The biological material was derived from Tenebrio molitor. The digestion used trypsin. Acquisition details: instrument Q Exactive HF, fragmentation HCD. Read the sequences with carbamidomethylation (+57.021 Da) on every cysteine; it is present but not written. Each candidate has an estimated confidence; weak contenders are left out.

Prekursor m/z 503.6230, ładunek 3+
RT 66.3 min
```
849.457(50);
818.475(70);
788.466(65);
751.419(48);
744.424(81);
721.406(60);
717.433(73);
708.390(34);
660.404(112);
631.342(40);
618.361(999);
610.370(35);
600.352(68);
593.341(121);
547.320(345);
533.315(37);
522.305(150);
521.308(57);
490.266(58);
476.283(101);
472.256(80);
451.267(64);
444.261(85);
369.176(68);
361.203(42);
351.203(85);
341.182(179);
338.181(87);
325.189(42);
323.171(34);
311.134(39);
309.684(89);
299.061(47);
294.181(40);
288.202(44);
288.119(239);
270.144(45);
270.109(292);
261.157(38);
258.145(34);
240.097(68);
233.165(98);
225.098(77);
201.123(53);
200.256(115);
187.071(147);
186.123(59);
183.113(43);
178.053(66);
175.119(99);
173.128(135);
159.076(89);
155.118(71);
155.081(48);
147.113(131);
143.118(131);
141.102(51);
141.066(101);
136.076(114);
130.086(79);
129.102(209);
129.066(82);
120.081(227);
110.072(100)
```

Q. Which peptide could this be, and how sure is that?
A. SHILAAQQIASTIR
Estimated confidence: 99%

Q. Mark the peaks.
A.
547.320	y(5)
522.305	b(5)
593.341	b(6)
660.404	y(6)
476.283	y(4)
110.072	immonium H
175.119	y(1)
338.181	b(3)
225.098	b(2)
788.466	y(7)
451.267	b(4)
721.406	b(7)
186.123	y(3)-H2O(2+)
849.457	b(8)
288.202	y(2)
361.203	b(7)(2+)
Probable co-eluting peptide: ADTVPGLGFK [z=2] - y(1) 147.113, b(2) 187.071, b(3) 288.119, y(2) 294.181, y(3) 351.203, y(5) 521.308, y(6) 618.361, y(7) 717.433, y(8) 818.475